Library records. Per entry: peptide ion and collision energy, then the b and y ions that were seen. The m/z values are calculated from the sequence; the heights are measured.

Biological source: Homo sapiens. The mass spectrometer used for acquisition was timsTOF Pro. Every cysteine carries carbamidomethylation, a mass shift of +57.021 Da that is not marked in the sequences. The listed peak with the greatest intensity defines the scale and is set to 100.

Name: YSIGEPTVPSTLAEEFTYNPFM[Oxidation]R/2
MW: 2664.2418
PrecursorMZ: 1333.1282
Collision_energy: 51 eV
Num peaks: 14
364.187 13 b_3
421.208 34 b_4
550.251 100 b_5
566.276 12 y_4
647.304 45 b_6
680.318 38 y_5
748.351 43 b_7
843.382 44 y_6
847.420 78 b_8
944.429 54 y_7
1091.498 33 y_8
1132.552 60 b_11
1445.716 66 b_14
1574.758 37 b_15

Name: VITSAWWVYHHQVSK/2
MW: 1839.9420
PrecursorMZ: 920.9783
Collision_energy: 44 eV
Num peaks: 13
234.145 83 y_2
333.213 84 y_3
472.277 100 b_5
598.331 50 y_5
658.356 98 b_6
735.390 17 y_6
844.435 61 b_7
898.453 66 y_7
997.521 33 y_8
1183.601 59 y_9
1380.685 72 b_11
1508.743 39 b_12
1628.797 72 y_13

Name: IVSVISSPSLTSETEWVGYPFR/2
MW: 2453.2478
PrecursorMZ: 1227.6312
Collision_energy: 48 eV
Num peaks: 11
399.260 100 b_4
419.240 99 y_3
512.344 50 b_5
599.376 23 b_6
639.325 55 y_5
686.408 78 b_7
738.393 11 y_6
870.493 40 b_9
924.473 38 y_7
983.577 23 b_10
1283.605 10 y_10

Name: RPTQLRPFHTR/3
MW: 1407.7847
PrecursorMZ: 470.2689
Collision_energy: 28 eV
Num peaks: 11
254.161 6 b_2
355.209 40 b_3
376.730 51 b_6++
483.267 16 b_4
560.294 33 y_4
578.323 34 y_9++
596.352 52 b_5
617.844 7 b_10++
626.849 100 y_10++
657.347 33 y_5
996.574 7 b_8

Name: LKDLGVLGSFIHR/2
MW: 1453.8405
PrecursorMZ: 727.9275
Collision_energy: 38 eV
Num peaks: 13
312.178 35 y_2
357.213 38 b_3
470.297 51 b_4
572.330 23 y_4
626.387 90 b_6
659.362 47 y_5
716.384 100 y_6
829.468 74 y_7
883.525 23 b_9
928.536 29 y_8
985.558 55 y_9
1098.642 35 y_10
1213.669 32 y_11

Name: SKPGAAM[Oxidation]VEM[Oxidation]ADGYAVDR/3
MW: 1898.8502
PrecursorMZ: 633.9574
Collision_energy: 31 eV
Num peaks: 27
216.134 61 b_2
290.146 41 y_2
330.163 57 b_7++
379.697 76 b_8++
389.214 45 y_3
441.246 24 b_5
444.218 28 b_9++
460.251 78 y_4
507.221 48 y_9++
512.283 29 b_6
517.736 80 b_10++
553.254 17 b_11++
610.768 40 b_12++
621.277 32 y_11++
623.315 49 y_5
639.279 38 b_13++
659.318 53 b_7
680.336 77 y_6
758.387 24 b_8
795.363 86 y_7
842.869 100 y_16++
866.400 44 y_8
887.429 31 b_9
1013.436 49 y_9
1142.478 16 y_10
1241.547 23 y_11
1277.550 12 b_13

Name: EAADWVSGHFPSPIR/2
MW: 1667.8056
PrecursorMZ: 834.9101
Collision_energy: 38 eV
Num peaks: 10
385.256 27 y_3
387.151 76 b_4
569.341 100 y_5
573.230 62 b_5
716.409 47 y_6
910.489 30 y_8
953.411 19 b_9
997.521 53 y_9
1100.480 22 b_10
1282.669 8 y_11

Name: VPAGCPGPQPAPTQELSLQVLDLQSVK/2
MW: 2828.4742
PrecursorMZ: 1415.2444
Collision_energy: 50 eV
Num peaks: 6
333.213 45 y_3
485.218 84 b_5
574.356 93 y_5
689.383 100 y_6
864.403 93 b_9
1032.493 64 b_11